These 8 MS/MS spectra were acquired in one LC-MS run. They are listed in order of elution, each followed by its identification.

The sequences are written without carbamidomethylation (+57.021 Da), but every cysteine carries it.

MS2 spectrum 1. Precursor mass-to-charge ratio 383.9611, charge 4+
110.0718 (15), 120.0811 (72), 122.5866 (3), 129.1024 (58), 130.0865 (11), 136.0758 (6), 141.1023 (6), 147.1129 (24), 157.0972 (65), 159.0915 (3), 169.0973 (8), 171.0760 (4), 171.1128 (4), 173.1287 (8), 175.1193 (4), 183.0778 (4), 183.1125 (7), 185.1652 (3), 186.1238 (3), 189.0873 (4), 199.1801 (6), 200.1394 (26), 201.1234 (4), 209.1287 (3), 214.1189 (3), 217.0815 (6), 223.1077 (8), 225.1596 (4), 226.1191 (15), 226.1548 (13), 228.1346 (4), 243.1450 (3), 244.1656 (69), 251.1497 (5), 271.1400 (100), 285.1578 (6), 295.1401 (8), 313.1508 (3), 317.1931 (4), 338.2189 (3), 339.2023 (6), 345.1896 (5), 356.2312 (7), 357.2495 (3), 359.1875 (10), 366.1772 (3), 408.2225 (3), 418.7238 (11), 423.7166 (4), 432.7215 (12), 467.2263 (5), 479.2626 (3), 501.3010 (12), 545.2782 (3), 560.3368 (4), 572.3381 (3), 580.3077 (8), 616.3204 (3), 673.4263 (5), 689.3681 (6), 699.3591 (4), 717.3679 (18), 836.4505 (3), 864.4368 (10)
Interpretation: TDLHLHFPAGSIPK (confidence 99%)
Precursor mass error: +0.4 ppm
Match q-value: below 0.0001
Assignments: Imm-H (110.0718) | Imm-F (120.0811) | y2++ (122.5866) | y1-H2O (129.1024) | y1-NH3 (130.0865) | y1 (147.1129) | a2 (189.0873) | b2 (217.0815) | int PAG (226.1191) | y2-H2O (226.1548) | y2 (244.1656) | int PAGS (313.1508) | y3 (357.2495) | b6++ (359.1875) | int DLH (366.1772) | b7-H2O++ (423.7166) | b7++ (432.7215) | b4 (467.2263) | int DLHL (479.2626) | y5 (501.3010) | b10++ (545.2782) | y6 (572.3381) | b5 (580.3077) | a6 (689.3681) | b6-H2O (699.3591) | b6 (717.3679) | b7 (864.4368)

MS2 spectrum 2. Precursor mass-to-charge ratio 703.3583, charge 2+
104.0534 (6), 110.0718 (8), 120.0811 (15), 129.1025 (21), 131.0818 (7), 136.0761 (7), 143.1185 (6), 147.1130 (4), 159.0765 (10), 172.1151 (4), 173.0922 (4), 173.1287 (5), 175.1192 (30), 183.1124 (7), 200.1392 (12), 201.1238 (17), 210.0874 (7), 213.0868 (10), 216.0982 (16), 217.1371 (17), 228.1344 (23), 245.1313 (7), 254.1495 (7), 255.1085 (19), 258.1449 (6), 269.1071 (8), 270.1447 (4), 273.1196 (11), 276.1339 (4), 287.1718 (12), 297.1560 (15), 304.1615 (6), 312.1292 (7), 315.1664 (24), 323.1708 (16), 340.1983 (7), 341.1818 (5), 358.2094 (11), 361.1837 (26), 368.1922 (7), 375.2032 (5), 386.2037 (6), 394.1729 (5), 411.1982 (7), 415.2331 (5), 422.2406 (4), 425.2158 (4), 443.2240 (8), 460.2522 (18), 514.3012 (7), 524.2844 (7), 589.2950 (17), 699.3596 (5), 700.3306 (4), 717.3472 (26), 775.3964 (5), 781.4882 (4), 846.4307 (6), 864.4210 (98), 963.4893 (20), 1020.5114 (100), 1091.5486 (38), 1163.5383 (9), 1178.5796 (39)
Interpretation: GGISAGVFQEVGER (confidence 99%)
Precursor mass error: +1.6 ppm
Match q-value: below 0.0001
Assignments: Imm-F (120.0811) | int SA-CO (131.0818) | int SA (159.0765) | int IS-CO (173.1287) | y1 (175.1192) | int IS-H2O (183.1124) | a3 (200.1392) | int IS (201.1238) | int SAG (216.0982) | b3 (228.1344) | int GIS (258.1449) | int FQ (276.1339) | a4 (287.1718) | b4-H2O (297.1560) | y2 (304.1615) | b4 (315.1664) | a5 (358.2094) | y3 (361.1837) | b5-H2O (368.1922) | int VFQ (375.2032) | b5 (386.2037) | a6 (415.2331) | b6-H2O (425.2158) | b6 (443.2240) | y4 (460.2522) | b7-H2O (524.2844) | y5 (589.2950) | y6-NH3 (700.3306) | y6 (717.3472) | y7 (864.4210) | y8 (963.4893) | y9 (1020.5114) | y10 (1091.5486) | y11 (1178.5796)

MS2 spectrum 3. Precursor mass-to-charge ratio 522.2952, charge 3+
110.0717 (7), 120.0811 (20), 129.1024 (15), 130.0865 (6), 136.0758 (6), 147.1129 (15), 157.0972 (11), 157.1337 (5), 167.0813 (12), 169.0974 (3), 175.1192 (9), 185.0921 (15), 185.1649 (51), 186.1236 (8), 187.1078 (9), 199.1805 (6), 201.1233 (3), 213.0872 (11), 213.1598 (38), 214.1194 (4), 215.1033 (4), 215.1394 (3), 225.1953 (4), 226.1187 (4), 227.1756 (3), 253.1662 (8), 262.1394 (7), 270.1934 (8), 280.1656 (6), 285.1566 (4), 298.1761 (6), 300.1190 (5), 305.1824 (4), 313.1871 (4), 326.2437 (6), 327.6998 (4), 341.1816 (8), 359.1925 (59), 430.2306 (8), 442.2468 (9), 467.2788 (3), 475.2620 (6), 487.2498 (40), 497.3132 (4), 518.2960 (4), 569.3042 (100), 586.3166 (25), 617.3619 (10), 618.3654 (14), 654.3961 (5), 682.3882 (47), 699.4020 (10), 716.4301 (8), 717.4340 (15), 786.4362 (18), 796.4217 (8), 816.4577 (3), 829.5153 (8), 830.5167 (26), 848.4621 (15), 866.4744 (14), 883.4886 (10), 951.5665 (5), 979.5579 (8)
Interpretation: LRPSDIPSLVGAPDK (confidence 99%)
Precursor mass error: +1.1 ppm
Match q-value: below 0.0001
Assignments: y1-H2O (129.1024) | y1-NH3 (130.0865) | y1 (147.1129) | int VG (157.0972) | int PS-H2O (167.0813) | int AP (169.0974) | b3-H2O++ (175.1192) | int PS (185.0921) | int SL (201.1233) | int PD (213.0872) | int GAP (226.1187) | b2-NH3 (253.1662) | y2 (262.1394) | b2 (270.1934) | int IPS-H2O (280.1656) | b5++ (285.1566) | int IPS (298.1761) | int PSD (300.1190) | y3-H2O (341.1816) | y3 (359.1925) | y4 (430.2306) | y9++ (442.2468) | y5 (487.2498) | b5 (569.3042) | y6 (586.3166) | a6 (654.3961) | b6 (682.3882) | y7 (699.4020) | y8 (786.4362) | b8-H2O (848.4621) | b8 (866.4744) | y9 (883.4886) | a9 (951.5665) | b9 (979.5579)
Looks chimeric with: VLLVVNVASK [z=2] - b2 (213.1598) | y3 (305.1824) | b3 (326.2437) | y5 (518.2960) | y6 (617.3619) | y7 (716.4301) | y8 (829.5153)

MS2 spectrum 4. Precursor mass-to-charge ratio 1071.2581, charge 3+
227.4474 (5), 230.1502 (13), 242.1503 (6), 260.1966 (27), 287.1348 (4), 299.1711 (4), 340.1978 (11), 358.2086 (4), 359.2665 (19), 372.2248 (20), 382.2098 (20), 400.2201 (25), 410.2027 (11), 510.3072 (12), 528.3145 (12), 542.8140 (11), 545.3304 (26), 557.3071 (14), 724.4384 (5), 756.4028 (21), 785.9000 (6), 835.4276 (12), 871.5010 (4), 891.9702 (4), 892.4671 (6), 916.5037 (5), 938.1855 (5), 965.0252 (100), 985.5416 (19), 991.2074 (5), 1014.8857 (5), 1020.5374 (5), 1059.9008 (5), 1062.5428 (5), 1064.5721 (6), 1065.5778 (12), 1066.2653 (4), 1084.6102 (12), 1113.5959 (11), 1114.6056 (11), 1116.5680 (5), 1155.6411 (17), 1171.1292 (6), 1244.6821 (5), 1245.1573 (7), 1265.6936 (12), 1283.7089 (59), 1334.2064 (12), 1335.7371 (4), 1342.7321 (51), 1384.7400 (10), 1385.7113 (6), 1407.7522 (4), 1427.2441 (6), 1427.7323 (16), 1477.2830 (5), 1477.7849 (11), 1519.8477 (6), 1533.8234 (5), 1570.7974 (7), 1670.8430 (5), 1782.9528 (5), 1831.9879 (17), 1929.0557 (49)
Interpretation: GIAGTKPVFNVAQPPSGAPVERPLPADADVLK (confidence 90%)
Precursor mass error: +3.9 ppm
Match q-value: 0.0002
Assignments: int TK (230.1502) | b3 (242.1503) | y2 (260.1966) | b4 (299.1711) | int AGTK (358.2086) | y3 (359.2665) | a5 (372.2248) | b5-H2O (382.2098) | b5 (400.2201) | int QPPS (410.2027) | b6-H2O (510.3072) | b6 (528.3145) | b11++ (542.8140) | y5 (545.3304) | int PVFNV (557.3071) | b8 (724.4384) | b9 (871.5010) | y18++ (916.5037) | y19++ (965.0252) | b10 (985.5416) | y20-NH3++ (1020.5374) | y21++ (1064.5721) | p-NH3+++ (1065.5778) | b11 (1084.6102) | b12 (1155.6411) | y23++ (1171.1292) | y24++ (1244.6821) | b13-H2O (1265.6936) | b13 (1283.7089) | b27++ (1334.2064) | y26++ (1342.7321) | b29++ (1427.2441) | y29-NH3++ (1477.2830) | y29-NH3++ 13C (1477.7849) | y14 (1519.8477) | y18 (1831.9879) | y19 (1929.0557)

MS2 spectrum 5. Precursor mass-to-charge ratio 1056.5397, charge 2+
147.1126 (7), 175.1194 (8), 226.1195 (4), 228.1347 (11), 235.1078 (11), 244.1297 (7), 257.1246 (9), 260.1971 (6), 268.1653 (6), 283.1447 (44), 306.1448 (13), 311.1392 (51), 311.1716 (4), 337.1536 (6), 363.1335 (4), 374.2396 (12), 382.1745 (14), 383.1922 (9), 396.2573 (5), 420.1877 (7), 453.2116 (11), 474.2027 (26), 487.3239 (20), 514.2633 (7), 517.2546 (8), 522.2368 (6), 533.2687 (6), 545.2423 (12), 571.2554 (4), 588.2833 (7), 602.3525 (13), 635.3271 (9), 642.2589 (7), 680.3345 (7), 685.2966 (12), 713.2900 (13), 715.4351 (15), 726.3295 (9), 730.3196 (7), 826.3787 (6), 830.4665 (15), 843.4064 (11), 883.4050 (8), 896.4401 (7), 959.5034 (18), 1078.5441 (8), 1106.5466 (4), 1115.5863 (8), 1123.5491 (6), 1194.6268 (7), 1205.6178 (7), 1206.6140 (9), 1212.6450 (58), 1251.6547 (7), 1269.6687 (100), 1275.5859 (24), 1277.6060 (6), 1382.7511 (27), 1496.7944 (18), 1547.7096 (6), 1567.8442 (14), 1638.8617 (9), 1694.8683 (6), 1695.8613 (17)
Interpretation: YFYAANLGPGVEDLDLNLK (confidence 99%)
Precursor mass error: +3.5 ppm
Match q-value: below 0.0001
Assignments: y1 (147.1126) | int NL (228.1347) | int YA (235.1078) | int AAN (257.1246) | y2 (260.1971) | int LGP (268.1653) | a2 (283.1447) | int YAA (306.1448) | b2 (311.1392) | int GPGV (311.1716) | y3 (374.2396) | int FYA (382.1745) | int PGVE (383.1922) | int YAAN (420.1877) | int FYAA (453.2116) | b3 (474.2027) | y4 (487.3239) | b4 (545.2423) | y5 (602.3525) | b6-NH3 (713.2900) | y6 (715.4351) | b6 (730.3196) | b7-NH3 (826.3787) | y7 (830.4665) | b7 (843.4064) | b8-NH3 (883.4050) | y8 (959.5034) | y10 (1115.5863) | y11-H2O (1194.6268) | y11 (1212.6450) | y12-H2O (1251.6547) | y12 (1269.6687) | y13 (1382.7511) | y14 (1496.7944) | y15 (1567.8442) | y16 (1638.8617)

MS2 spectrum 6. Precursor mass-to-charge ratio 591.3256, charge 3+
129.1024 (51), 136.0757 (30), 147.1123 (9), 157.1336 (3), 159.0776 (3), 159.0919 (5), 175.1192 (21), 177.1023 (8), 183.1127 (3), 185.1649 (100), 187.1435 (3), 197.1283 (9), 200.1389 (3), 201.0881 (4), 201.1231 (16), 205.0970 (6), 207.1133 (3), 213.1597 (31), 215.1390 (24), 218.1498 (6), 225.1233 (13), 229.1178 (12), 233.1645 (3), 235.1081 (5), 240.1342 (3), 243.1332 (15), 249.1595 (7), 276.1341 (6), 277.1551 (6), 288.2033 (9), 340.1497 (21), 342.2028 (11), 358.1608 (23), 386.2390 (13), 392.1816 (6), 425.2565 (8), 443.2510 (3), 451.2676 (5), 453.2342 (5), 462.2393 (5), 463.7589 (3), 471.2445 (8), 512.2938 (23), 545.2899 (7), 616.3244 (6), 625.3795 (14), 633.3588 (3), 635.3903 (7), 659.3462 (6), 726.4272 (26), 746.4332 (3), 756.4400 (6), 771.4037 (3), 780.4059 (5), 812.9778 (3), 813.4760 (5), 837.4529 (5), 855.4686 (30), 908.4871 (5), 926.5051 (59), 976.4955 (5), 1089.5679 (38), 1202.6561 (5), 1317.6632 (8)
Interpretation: VIELDLYAETLSHLR (confidence 99%)
Precursor mass error: +1.9 ppm
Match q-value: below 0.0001
Assignments: Imm-Y (136.0757) | y1 (175.1192) | int LS-H2O (183.1127) | a2 (185.1649) | int TL-CO (187.1435) | int TL-H2O (197.1283) | int AE (201.0881) | int LS (201.1231) | int YA-CO (207.1133) | b2 (213.1597) | int TL (215.1390) | int IE-H2O (225.1233) | int LD (229.1178) | int YA (235.1081) | int IE (243.1332) | int LY-CO (249.1595) | int LY (277.1551) | y2 (288.2033) | int ELD-H2O (340.1497) | b3 (342.2028) | int ELD (358.1608) | int DLY (392.1816) | int LSHL (451.2676) | y8++ (463.7589) | int IELD (471.2445) | y4 (512.2938) | y9++ (545.2899) | y5 (625.3795) | y11++ (659.3462) | y6 (726.4272) | y13-H2O++ (771.4037) | y13++ (780.4059) | y7-H2O (837.4529) | y7 (855.4686) | y8-H2O (908.4871) | y8 (926.5051) | y9 (1089.5679) | y10 (1202.6561)

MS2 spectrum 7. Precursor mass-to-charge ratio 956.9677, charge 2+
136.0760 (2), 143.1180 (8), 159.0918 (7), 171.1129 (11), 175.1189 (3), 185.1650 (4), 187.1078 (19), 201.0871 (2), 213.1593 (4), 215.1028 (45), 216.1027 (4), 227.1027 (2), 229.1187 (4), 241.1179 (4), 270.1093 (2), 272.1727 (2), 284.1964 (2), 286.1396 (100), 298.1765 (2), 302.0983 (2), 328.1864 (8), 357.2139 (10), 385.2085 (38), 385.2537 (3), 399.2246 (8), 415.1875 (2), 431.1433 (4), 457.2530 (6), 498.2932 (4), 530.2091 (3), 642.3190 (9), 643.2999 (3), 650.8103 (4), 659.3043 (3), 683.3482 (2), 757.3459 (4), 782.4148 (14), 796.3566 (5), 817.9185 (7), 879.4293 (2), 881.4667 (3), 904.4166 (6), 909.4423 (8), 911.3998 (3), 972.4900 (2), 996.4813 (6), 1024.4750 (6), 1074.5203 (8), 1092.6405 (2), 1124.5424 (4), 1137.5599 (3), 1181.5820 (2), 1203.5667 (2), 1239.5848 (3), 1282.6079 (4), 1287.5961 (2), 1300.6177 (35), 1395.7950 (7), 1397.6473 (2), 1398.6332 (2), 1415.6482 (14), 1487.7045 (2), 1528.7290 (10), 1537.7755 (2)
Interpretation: DVAVIDPEGLFDHLSQGT (confidence 99%)
Precursor mass error: -0.3 ppm
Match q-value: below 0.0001
Assignments: int VA-CO (143.1180) | int VA (171.1129) | int VI-CO (185.1650) | a2 (187.1078) | int VI (213.1593) | b2 (215.1028) | int PE (227.1027) | int ID (229.1187) | int AVI (284.1964) | b3 (286.1396) | int VID (328.1864) | a4 (357.2139) | b4 (385.2085) | int AVID (399.2246) | b5 (498.2932) | y6 (642.3190) | y12++ (650.8103) | int PEGLFD (659.3043) | y7 (757.3459) | y8 (904.4166) | y10 (1074.5203) | y11 (1203.5667) | y12-H2O (1282.6079) | y12 (1300.6177) | y13 (1415.6482) | y14 (1528.7290)

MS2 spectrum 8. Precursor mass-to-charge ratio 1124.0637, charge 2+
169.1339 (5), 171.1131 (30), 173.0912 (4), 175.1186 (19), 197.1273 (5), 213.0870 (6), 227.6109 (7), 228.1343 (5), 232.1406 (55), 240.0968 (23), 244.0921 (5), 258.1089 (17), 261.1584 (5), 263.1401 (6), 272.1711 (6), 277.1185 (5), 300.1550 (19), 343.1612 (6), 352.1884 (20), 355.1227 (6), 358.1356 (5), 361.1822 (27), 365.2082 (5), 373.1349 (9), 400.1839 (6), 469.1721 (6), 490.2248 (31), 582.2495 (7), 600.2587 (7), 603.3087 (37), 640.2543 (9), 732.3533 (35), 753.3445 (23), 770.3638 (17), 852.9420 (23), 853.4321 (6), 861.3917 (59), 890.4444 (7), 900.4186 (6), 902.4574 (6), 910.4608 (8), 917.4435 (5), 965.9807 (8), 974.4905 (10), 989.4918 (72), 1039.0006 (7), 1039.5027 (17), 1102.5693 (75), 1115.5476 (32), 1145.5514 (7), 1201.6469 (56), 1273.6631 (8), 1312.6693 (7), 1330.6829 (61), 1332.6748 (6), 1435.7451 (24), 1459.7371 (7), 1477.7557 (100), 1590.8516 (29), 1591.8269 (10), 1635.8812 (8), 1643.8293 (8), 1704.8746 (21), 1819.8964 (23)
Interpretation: GIEQDNLFEVLKEELEEGR (confidence 99%)
Precursor mass error: +2.8 ppm
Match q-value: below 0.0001
Assignments: b2 (171.1131) | y1 (175.1186) | int NL (228.1343) | y2 (232.1406) | int EQ-H2O (240.0968) | int QD (244.0921) | int EQ (258.1089) | int LF (261.1584) | int FE (277.1185) | b3 (300.1550) | int DNL (343.1612) | int EQD-H2O (355.1227) | int QDN (358.1356) | y3 (361.1822) | int EQD (373.1349) | y4 (490.2248) | y5 (603.3087) | b6-NH3 (640.2543) | y6 (732.3533) | b7-NH3 (753.3445) | b7 (770.3638) | y14++ (852.9420) | y7 (861.3917) | b8-NH3 (900.4186) | y15++ (910.4608) | b8 (917.4435) | y16-NH3++ (965.9807) | y16++ (974.4905) | y8 (989.4918) | y17++ (1039.0006) | y9 (1102.5693) | p-NH3++ (1115.5476) | b10 (1145.5514) | y10 (1201.6469) | y11-H2O (1312.6693) | y11 (1330.6829) | y12-H2O (1459.7371) | y12 (1477.7557) | y13 (1590.8516) | y14 (1704.8746) | y15 (1819.8964)

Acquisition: Organism: Myxococcus xanthus DK 1622. Recorded for this sample: strain: DK1622 derivative. The protease here was trypsin. Acquired on Q Exactive.